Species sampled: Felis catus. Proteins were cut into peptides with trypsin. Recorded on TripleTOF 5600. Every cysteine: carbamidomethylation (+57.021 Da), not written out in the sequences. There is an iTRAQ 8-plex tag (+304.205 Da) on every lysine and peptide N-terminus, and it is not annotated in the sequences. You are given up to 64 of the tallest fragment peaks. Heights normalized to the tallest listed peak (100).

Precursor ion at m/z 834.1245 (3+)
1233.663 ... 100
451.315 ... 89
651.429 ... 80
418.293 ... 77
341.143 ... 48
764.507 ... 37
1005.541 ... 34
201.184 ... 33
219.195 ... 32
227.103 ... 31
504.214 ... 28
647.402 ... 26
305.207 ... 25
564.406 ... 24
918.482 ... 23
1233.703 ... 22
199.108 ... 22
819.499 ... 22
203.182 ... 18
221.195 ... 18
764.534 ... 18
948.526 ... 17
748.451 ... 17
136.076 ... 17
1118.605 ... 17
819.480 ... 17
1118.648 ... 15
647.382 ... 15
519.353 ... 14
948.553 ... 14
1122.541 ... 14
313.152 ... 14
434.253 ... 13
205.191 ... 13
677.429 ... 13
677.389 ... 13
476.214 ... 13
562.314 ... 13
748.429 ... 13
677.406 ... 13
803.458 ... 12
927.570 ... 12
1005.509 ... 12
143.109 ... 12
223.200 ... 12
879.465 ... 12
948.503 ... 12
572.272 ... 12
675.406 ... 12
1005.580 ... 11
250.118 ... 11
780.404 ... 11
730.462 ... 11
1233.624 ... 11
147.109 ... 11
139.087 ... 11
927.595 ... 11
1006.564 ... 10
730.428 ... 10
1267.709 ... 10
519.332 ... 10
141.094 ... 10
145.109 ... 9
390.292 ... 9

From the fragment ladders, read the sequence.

Neutral mass 2499.352 Da (precursor m/z 834.1245, 3+).

From the C-terminus, the y series, with water plus one proton (19.018) as its origin:
y1 451.315: +432.297 = K(+304.21)
y2 564.406: +113.091 = L/I
y3 651.429: +87.023 = S
y4 764.507: +113.078 = L/I
y5 927.570: +163.063 = Y
y ion 1267.709: +340.139 = an unassigned stretch
Intact peptide (MH+) less the final y ion: 1232.65 = an unassigned stretch

b fragments, read from the N-terminus, starting with one proton (1.007):
b1 418.293: +417.286 = L/I with the terminal +304.21
b2 519.353: +101.060 = T
b3 647.402: +128.049 = Q
b4 748.451: +101.049 = T
b5 819.480: +71.029 = A
b6 948.526: +129.046 = E
b7 1005.541: +57.015 = G
b9 1233.663: +228.122 = tentatively D + L/I, or E + V, order unknown

These steps get as far as LTQTAEG{228.122}{340.139}YLSLK, leaving the gaps open. Read L as L or I.

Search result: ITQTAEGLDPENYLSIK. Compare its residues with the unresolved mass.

228.122: LD, 228.111 by calculation
340.139: PEN, 340.138 by calculation
The whole peptide comes to 2499.368 Da, against 2499.352 measured.

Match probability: 0.99
Ions assigned: b9 (1233.66), y1 (451.32), y3 (651.43), b1 (418.29), int PEN (341.14), y4 (764.51), b7 (1005.54), int PE (227.10), b3 (647.40), y2 (564.41), y14-H2O 2+ (918.48), int PE-CO (199.11), b6 (948.53), b4 (748.45), Y immonium (136.08), b5 (819.48), b8 (1118.65), b2 (519.35), y10 2+ (748.43), y5 (927.57), b4-H2O (730.43), y8 (1267.71), a1 (390.29)